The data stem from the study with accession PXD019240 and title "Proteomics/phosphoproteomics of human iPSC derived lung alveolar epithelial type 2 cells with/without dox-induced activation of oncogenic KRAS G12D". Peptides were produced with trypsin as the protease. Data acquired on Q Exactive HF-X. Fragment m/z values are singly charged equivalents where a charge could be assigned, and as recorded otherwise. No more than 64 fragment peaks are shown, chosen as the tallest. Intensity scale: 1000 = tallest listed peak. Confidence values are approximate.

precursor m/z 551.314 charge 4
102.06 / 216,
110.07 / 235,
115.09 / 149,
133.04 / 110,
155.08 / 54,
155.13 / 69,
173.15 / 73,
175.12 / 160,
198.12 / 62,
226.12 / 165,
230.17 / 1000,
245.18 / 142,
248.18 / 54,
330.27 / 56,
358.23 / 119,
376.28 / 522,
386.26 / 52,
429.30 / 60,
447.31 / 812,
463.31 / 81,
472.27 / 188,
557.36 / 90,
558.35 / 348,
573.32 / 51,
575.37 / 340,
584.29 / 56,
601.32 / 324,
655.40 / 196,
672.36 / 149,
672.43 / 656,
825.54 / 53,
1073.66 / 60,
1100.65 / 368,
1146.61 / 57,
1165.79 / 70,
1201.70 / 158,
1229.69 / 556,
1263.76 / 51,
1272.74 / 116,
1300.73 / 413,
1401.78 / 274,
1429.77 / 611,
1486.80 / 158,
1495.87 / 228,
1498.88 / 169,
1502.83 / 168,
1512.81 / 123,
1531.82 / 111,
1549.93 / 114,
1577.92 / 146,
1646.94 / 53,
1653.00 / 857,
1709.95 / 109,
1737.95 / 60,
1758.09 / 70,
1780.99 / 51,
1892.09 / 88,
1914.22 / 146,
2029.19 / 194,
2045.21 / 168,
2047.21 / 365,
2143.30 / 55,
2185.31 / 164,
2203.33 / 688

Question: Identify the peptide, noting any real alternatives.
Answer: {"[+229.1629]-QNEAAK[+229.1629]EAETPQAK[+229.1629]": "99%"}

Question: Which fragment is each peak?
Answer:
  376.28 y(1) +K[+229.1629]
  447.31 y(2) +A
  575.37 y(3) +Q
  672.43 y(4) +P
  358.23 b(1) +[+229.1629]-Q
  472.27 b(2) +N
  601.32 b(3) +E
  672.36 b(4) +A
  1100.65 b(6) +AK[+229.1629]
  1229.69 b(7) +E
  1300.73 b(8) +A
  1429.77 b(9) +E
  429.30 y(2)-H2O
  557.36 y(3)-H2O
  558.35 y(3)-NH3
  655.40 y(4)-NH3
  584.29 b(3)-NH3
  1512.81 b(10)-H2O
  573.32 a(3)
  1201.70 a(7)
  1272.74 a(8)
  1401.78 a(9)
  198.12 int PQ-CO
  226.12 int PQ
  102.06 immonium E
  230.17 intact tag

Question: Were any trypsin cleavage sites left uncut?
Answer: 1, C-terminal to K6.

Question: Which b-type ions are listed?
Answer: b1, b2, b3, b4, b6, b7, b8 and b9.

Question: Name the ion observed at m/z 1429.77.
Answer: At m/z 1429.77 the ion is b(9), which denotes the first 9 residues (QNEAAKEAE), charge 1+.

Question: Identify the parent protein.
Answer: Nucleolar and coiled-body phosphoprotein 1 (NOLC1, Q14978), residues 588 to 601.